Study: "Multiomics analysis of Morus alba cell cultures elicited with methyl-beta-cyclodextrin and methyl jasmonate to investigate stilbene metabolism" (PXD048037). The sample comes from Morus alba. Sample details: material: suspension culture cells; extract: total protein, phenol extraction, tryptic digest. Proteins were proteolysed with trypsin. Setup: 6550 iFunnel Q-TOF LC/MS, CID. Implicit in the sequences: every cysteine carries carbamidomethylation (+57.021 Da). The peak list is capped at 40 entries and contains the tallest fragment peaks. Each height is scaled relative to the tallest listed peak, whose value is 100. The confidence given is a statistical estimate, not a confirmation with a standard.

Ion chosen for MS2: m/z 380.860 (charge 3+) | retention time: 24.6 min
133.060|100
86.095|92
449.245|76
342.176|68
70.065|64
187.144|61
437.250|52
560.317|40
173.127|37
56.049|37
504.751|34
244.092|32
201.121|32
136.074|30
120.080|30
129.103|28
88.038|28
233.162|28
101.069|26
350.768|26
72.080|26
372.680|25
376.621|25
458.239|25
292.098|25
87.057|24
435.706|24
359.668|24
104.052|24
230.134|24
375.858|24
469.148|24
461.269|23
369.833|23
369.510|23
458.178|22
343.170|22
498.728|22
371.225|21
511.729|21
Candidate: DQTIHELER [0.80]
Precursor neutral mass: 1139.558 Da
Matched peaks:
86.095: imm(L/I)
88.038: a1
244.092: b2
342.176: y5++
449.245: y7++
504.751: y8-NH3++